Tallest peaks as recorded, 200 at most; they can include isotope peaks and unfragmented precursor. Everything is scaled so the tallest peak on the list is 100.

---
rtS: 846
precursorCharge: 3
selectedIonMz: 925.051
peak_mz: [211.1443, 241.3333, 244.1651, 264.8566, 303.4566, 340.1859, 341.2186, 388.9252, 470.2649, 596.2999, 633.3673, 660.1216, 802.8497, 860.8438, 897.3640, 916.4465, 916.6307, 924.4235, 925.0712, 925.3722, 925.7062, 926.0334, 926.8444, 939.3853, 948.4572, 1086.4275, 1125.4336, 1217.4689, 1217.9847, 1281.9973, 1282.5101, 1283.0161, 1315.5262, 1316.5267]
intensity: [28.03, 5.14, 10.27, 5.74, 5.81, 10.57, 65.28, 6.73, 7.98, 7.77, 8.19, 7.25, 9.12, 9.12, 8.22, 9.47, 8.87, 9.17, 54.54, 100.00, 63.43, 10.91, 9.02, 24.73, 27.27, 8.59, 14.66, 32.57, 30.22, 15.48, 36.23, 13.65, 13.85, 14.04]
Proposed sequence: PLEGQAEGDSGEC[Carbamidomethyl]KGGDEEENDEPPK 90%
Monoisotopic mass: 2772.1304 Da | Cleavages seen: 7 of 25 | Protein match: Nuclear pore complex protein Nup50 (NUP50, Q9UKX7) | Species: Homo sapiens | Stretches of unproven order: P1-L2, G4-A6, E7-K14, G15-D22, P25-K26
Labelled peaks:
mz,ion
211.14,b2
244.17,y2
340.19,b3
341.22,y3
470.26,y4
596.30,b6
1086.43,b21-NH3 2+
1217.47,y23 2+
1282.00,y24 2+
1282.51,y24 2+ isotope
1283.02,y24 2+ 2nd isotope
1315.53,y12
1316.53,y12 isotope

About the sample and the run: Species: Homo sapiens. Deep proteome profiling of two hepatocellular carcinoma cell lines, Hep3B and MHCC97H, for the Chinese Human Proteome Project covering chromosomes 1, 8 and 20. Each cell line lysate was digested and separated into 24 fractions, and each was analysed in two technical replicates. Sample conditions: run type: fraction series; strain: Hep3B; material: cells; health: hepatocellular carcinoma; method: Q Exactive, data-dependent LC-MS/MS; fraction: fraction 3. Ion dissociation was performed by HCD.